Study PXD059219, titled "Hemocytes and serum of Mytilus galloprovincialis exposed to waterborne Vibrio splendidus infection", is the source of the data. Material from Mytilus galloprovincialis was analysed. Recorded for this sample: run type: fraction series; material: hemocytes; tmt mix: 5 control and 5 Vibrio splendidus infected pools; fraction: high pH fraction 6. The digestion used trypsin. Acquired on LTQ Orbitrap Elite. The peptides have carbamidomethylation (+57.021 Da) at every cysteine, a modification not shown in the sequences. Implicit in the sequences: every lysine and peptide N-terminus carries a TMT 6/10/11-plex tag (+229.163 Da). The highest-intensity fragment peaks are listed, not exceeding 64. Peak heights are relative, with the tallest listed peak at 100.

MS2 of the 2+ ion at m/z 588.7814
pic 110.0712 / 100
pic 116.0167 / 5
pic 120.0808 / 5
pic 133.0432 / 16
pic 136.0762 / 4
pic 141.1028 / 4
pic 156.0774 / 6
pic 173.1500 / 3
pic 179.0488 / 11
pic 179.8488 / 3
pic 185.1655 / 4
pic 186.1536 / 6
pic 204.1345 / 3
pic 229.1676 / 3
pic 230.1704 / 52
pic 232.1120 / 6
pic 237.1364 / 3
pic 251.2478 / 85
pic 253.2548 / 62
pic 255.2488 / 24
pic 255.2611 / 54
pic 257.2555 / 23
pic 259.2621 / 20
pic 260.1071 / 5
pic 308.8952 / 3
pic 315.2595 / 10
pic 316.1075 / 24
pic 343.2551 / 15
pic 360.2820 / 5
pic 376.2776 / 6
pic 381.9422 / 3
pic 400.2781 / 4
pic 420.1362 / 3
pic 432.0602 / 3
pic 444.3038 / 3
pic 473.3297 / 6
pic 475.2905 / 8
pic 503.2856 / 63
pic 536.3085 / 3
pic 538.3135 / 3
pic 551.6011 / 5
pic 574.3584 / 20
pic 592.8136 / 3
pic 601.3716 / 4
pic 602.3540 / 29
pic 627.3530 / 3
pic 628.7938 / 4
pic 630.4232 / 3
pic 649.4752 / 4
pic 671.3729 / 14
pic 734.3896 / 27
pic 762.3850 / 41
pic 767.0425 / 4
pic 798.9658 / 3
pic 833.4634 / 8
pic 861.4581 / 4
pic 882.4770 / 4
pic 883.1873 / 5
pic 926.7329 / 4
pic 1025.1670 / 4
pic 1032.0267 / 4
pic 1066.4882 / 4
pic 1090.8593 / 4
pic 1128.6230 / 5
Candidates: {"LCVCVHC": 0.95}
Calculated monoisotopic mass: 1175.5452 Da
Explained intensity: 49%
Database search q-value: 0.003
Organism: Mytilus galloprovincialis
Neutral mass: 1175.548 Da
Order not fixed by the main ion series: none
Annotation: 110.07 -> imm. H, 503.29 -> b2, 230.17 -> cleaved tag, 762.39 -> b4, 602.35 -> b3, 734.39 -> a4, 316.11 -> y2, 574.36 -> a3, 133.04 -> imm. C(cam), 343.26 -> b1, 179.05 -> y1, 315.26 -> a1, 475.29 -> a2, 833.46 -> a5, 861.46 -> b5, 420.14 -> int CVC